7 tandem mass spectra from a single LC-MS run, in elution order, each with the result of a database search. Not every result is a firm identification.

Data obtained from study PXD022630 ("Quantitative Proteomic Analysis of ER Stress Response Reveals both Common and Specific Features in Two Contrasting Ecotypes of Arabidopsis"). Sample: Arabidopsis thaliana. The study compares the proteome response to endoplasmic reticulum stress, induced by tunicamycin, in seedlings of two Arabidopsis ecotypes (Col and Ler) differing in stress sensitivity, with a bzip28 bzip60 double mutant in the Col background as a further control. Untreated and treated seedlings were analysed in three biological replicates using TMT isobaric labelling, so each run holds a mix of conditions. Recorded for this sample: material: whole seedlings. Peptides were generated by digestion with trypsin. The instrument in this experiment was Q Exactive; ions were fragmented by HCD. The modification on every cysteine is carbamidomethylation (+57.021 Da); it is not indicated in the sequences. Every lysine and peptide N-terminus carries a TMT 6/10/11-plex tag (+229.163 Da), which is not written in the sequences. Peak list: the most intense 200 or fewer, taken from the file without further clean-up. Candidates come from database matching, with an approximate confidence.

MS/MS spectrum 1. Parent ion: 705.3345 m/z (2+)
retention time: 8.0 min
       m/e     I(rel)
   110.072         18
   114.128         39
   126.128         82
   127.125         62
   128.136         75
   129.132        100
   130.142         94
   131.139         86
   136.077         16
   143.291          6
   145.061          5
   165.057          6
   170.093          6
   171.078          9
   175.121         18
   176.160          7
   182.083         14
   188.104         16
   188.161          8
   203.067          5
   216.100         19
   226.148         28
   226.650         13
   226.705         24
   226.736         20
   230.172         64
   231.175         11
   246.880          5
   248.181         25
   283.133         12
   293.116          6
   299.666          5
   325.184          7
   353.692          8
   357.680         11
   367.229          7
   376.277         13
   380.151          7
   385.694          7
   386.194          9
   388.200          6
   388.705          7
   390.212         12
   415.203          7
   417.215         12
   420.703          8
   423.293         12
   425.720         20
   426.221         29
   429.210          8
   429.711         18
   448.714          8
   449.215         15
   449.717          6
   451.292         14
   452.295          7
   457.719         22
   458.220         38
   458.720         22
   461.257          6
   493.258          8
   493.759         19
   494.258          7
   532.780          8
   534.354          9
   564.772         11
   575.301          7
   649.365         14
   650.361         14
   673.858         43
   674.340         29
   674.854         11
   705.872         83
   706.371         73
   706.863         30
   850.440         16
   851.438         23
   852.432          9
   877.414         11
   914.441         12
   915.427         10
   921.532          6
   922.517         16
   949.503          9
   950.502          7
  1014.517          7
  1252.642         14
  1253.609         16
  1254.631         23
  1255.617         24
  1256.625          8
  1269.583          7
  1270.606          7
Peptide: no confident match

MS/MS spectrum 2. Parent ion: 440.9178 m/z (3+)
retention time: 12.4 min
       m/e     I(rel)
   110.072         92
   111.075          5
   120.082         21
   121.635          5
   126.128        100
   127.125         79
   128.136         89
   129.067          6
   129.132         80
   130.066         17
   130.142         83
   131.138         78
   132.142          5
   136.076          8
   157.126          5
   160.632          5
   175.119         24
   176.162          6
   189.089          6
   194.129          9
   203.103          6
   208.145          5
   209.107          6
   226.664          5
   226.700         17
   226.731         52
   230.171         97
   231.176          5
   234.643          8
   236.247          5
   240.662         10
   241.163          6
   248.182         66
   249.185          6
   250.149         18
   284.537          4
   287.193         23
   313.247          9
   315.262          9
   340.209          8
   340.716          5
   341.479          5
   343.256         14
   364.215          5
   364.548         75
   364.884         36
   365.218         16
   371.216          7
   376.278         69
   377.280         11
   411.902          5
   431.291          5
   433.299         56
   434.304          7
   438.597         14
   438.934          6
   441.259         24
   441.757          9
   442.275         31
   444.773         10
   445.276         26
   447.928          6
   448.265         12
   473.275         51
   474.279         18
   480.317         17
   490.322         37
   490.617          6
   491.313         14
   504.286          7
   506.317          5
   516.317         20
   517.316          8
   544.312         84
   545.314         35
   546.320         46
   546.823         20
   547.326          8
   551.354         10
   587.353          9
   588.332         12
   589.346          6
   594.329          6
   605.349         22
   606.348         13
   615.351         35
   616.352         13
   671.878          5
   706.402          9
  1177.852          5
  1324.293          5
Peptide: GWAATDNK 95%
Matched peaks:
ion	m/z
reporter ion	126.128
reporter ion	127.125
reporter ion	128.136
reporter ion	129.132
reporter ion	130.142
reporter ion	131.138
reporter ion isotope	132.142
tag ion	230.171
tag ion isotope	231.176
b(1)	287.193
y(1)	376.278
y(1) isotope	377.280
a(2)	445.276
b(2)	473.275
b(2) isotope	474.279
y(2)	490.322
a(3)	516.317
a(3) isotope	517.316
b(3)	544.312
b(3) isotope	545.314
a(4)	587.353
y(3)	605.349
y(3) isotope	606.348
b(4)	615.351
b(4) isotope	616.352
y(4)	706.402

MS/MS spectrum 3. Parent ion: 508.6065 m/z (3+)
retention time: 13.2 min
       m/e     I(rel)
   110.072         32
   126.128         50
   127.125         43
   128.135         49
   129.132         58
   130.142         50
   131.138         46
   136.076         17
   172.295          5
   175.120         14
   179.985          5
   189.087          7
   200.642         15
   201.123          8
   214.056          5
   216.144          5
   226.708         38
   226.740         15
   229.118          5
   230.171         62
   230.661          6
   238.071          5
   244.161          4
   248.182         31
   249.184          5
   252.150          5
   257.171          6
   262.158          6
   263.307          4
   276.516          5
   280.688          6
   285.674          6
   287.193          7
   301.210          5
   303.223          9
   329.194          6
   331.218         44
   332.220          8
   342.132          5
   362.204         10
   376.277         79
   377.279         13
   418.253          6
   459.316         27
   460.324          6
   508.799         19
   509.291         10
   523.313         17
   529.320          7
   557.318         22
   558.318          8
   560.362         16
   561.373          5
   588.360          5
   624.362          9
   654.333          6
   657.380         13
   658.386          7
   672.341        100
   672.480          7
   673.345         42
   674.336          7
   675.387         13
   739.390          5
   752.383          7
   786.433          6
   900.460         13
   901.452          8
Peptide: TPEDLDTM(ox)K 85%
Matched peaks:
ion	m/z
reporter ion	126.128
reporter ion	127.125
reporter ion	128.135
reporter ion	129.132
reporter ion	130.142
reporter ion	131.138
int DL-CO	201.123
int DL	229.118
tag ion	230.171
y(2)^2	262.158
a(1)	303.223
b(1)	331.218
b(1) isotope	332.220
int PED	342.132
y(1)	376.277
y(1) isotope	377.279
y(2)-CH4SO	459.316
y(2)-CH4SO isotope	460.324
y(2)	523.313
a(3)	529.320
b(3)	557.318
b(3) isotope	558.318
y(3)-CH4SO	560.362
y(3)-CH4SO isotope	561.373
y(3)	624.362
b(4)-H2O	654.333
b(4)	672.341
b(4) isotope	673.345
y(4)-CH4SO	675.387
y(4)	739.390
b(6)	900.460
b(6) isotope	901.452

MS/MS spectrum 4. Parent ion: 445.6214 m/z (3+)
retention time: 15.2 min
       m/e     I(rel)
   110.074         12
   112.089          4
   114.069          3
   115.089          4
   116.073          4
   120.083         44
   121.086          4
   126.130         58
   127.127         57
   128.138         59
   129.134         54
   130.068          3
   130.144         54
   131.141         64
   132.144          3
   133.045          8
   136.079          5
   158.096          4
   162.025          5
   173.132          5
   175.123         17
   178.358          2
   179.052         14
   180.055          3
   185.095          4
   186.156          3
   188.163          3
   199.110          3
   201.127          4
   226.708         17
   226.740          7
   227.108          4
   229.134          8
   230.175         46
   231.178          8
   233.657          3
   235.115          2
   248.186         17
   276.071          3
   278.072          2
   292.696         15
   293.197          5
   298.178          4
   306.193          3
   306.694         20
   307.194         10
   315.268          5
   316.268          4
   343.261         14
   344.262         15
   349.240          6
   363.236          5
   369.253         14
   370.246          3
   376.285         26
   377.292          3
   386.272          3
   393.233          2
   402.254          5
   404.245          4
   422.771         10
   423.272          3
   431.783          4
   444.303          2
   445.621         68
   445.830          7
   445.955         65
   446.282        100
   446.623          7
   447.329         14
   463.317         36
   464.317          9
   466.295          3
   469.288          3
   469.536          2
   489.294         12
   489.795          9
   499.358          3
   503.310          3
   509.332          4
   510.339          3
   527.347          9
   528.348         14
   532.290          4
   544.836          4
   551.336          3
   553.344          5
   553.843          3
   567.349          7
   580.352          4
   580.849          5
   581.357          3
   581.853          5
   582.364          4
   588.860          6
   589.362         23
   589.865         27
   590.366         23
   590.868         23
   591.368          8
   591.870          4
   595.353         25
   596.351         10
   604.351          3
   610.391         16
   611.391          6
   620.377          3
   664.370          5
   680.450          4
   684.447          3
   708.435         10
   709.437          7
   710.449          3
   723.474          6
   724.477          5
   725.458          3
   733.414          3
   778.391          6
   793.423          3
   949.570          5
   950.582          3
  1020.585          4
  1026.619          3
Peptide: RPELFSK 85%
Matched peaks:
ion	m/z
imm(R-NH3)	112.089
imm(F)	120.083
imm(F) isotope	121.086
reporter ion	126.130
reporter ion	127.127
reporter ion	128.138
reporter ion	129.134
reporter ion	130.144
reporter ion	131.141
reporter ion isotope	132.144
tag ion	230.175
tag ion isotope	231.178
b(2)-NH3^2	233.657
b(3)-NH3^2	298.178
b(3)^2	306.694
b(3)^2 isotope	307.194
b(4)^2	363.236
y(1)	376.285
y(1) isotope	377.292
b(1)	386.272
p^3	445.621
p^3 isotope	445.955
p^3 2nd isotope	446.282
p^3 3rd isotope	446.623
y(2)	463.317
y(2) isotope	464.317
b(2)-NH3	466.295
b(3)-NH3	595.353
b(3)-NH3 isotope	596.351
y(3)	610.391
y(3) isotope	611.391
b(4)-NH3	708.435
b(4)-NH3 isotope	709.437
b(4)-NH3 2nd isotope	710.449
y(4)	723.474
y(4) isotope	724.477
b(4)	725.458
y(6)	949.570
y(6) isotope	950.582

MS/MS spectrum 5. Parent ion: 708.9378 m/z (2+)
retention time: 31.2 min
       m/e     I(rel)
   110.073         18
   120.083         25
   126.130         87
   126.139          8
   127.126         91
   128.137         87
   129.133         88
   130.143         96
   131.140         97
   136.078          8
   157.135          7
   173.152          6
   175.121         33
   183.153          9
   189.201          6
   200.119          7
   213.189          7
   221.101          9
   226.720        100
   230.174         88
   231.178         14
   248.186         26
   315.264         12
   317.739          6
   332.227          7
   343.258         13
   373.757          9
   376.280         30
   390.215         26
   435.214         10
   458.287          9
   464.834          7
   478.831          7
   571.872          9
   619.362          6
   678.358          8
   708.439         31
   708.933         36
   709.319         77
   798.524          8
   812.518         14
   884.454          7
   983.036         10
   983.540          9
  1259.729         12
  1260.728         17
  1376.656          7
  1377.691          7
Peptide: no peptide assigned

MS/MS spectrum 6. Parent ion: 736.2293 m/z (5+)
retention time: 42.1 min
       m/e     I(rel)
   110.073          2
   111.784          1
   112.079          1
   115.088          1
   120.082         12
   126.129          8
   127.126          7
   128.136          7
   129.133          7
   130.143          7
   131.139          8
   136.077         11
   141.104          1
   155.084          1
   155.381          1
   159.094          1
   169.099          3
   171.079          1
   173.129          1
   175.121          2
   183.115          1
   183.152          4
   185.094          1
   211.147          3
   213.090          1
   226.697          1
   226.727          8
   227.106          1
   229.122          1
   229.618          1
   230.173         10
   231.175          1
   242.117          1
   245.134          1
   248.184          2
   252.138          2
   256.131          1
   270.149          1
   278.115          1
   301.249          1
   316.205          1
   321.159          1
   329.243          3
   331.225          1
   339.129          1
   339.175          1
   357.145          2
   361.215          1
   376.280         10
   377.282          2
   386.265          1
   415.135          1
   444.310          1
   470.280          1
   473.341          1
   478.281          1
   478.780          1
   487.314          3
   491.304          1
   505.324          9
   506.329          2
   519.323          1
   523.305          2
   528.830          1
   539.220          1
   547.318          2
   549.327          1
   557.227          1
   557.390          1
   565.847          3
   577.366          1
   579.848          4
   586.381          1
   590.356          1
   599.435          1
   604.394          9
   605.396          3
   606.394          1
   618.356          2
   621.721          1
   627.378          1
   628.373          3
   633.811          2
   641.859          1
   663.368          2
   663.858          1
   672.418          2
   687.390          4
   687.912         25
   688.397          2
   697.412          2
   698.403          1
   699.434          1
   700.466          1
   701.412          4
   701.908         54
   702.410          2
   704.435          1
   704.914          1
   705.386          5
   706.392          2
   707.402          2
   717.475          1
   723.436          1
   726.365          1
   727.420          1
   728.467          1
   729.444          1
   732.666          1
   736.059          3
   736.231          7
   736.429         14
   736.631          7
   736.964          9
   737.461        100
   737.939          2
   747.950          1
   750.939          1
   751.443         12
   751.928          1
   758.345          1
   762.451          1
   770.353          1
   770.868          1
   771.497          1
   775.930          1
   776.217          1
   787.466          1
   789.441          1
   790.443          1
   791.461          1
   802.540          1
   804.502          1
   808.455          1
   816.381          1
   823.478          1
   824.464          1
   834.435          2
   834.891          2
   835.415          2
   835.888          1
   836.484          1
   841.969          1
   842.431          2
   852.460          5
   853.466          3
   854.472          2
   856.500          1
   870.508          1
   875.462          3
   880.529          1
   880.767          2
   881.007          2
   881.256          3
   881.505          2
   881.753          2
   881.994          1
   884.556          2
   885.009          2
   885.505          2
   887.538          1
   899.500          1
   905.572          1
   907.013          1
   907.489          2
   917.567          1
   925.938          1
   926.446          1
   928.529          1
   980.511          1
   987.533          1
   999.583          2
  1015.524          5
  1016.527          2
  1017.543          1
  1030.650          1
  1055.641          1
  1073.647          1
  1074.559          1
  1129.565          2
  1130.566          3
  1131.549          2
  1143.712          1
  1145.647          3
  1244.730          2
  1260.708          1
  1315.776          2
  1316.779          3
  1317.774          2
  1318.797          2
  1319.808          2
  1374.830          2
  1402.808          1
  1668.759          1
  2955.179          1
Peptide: no reliable match

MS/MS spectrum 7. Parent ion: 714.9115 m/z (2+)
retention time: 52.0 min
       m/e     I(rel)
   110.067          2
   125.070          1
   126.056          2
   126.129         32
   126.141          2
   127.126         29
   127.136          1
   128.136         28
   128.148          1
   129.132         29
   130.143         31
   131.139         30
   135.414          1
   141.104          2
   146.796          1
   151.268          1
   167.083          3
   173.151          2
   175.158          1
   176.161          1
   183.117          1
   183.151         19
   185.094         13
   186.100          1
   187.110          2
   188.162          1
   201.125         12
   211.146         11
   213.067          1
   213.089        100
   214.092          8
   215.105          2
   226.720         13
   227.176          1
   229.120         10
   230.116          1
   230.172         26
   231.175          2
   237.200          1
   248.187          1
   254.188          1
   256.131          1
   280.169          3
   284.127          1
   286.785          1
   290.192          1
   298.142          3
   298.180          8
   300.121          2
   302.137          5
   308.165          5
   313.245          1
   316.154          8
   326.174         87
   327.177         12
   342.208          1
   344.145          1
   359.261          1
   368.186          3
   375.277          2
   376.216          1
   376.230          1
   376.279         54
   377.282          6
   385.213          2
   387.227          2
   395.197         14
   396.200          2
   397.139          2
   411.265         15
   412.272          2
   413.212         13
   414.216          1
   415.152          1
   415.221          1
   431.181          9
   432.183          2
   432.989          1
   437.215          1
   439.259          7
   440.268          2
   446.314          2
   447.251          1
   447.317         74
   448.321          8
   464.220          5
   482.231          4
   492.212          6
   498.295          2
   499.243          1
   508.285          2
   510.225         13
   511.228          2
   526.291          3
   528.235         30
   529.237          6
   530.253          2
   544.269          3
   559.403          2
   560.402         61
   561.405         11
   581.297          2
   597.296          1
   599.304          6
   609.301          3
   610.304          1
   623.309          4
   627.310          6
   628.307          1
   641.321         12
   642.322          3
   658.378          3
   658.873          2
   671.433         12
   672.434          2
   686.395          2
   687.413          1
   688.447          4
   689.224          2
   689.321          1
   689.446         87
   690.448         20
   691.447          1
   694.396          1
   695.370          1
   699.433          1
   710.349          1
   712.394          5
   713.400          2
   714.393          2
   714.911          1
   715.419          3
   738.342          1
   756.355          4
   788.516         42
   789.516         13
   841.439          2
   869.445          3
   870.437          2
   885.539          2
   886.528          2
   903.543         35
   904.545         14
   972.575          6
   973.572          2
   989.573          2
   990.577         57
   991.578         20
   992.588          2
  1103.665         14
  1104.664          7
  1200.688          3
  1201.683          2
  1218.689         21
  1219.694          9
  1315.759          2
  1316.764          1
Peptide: YM(ox)TDLLAK 55%
Matched peaks:
ion	m/z
reporter ion	126.129
reporter ion	127.126
reporter ion	127.136
reporter ion	128.136
reporter ion	129.132
reporter ion	130.143
reporter ion	131.139
tag ion	230.172
tag ion isotope	231.175
int DLL	342.208
y(1)	376.279
y(1) isotope	377.282
y(2)	447.317
y(2) isotope	448.321
y(3)	560.402
y(3) isotope	561.405
b(3)-H2O	623.309
b(3)	641.321
b(3) isotope	642.322
p^2	714.911
b(4)-H2O	738.342
b(4)	756.355
y(5)	788.516
y(5) isotope	789.516
b(7)-CH4SO	989.573